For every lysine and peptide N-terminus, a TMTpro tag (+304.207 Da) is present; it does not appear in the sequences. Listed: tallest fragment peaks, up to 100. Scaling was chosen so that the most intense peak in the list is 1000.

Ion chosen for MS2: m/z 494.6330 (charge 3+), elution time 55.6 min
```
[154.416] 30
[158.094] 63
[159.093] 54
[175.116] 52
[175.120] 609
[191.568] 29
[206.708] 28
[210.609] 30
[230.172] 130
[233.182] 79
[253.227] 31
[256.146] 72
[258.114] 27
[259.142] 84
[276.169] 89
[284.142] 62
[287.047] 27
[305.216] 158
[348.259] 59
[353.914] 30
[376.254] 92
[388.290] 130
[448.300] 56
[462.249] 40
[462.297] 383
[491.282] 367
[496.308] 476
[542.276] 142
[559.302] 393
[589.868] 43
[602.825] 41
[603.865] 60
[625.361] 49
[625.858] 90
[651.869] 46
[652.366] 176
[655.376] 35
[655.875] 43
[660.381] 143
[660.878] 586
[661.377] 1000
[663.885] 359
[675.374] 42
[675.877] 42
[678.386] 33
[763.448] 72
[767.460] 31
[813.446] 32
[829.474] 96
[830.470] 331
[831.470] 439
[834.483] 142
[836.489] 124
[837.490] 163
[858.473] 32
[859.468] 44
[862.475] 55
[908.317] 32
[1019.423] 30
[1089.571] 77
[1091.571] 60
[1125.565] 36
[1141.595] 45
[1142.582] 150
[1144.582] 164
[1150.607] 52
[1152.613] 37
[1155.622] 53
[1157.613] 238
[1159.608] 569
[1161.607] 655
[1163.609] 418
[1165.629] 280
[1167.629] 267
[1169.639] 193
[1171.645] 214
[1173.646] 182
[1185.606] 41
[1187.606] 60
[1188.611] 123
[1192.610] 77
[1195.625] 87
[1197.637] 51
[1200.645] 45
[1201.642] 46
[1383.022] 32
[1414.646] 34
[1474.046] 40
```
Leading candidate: ADKPWTR (confidence 99%)
Modified residues: only the fixed ones; Formula: C55[13C]14H110N14[15N]4O17; Error: +8.4 ppm; Matched intensity: 28%; Bond coverage: 6 of 6; Measured neutral mass: 1480.877 Da
Fragment assignments: 175.120 y1 +R; 276.169 y2 +T; 462.249 y3 +W; 559.302 y4 +P; 496.308 y5(2+) +K; 376.254 b1 +A; 491.282 b2 +D; 462.297 b3(2+) +K; 603.865 b5(2+) +PW; 158.094 y1-NH3; 259.142 y2-NH3; 542.276 y4-NH3; 348.259 a1; 831.470 int(DKPW); 159.093 imm W; 305.216 whole tag

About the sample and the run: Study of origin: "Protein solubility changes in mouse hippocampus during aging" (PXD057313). Species: Mus musculus. The proteins were cleaved with trypsin. Spectra were acquired by HCD fragmentation; the instrument was Orbitrap Exploris 480.